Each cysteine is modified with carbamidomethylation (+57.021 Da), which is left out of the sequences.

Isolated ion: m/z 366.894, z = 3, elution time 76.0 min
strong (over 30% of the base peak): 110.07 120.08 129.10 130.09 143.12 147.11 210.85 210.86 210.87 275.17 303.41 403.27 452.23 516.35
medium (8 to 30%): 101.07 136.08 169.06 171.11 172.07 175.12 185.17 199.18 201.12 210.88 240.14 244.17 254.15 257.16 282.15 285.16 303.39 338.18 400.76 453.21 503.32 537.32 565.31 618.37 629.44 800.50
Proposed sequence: QGLGNIIKGAK (firm, 99%)
Modifications: none | Calculated monoisotopic mass: 1097.6557 Da | Explained intensity: 59% | Bonds covered: 6 of 10 | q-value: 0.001 | Source protein: ATP synthase subunit g (ATPsynG, Q9VKM3) | Precursor neutral mass: 1097.660 Da | Stretches of unproven order: Q1-L3, G4-N5, G9-A10
Ion assignments: 101.07 (a1) | 129.10 (y1-18) | 130.09 (y1-17) | 143.12 (internal GL-28) | 147.11 (y1) | 169.06 (b2-17) | 171.11 (internal GL) | 172.07 (internal GN) | 201.12 (y2-17) | 257.16 (y3-18) | 275.17 (y3) | 282.15 (b3-17) | 285.16 (internal LGN) | 338.18 (b4-18) | 400.76 (y8^2) | 403.27 (y4) | 452.23 (b5-18) | 453.21 (b5-17) | 516.35 (y5) | 565.31 (b6-18) | 629.44 (y6) | 800.50 (y8)

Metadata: Material from Drosophila melanogaster was analysed. The protease used was trypsin. For these spectra the fragmentation method was HCD.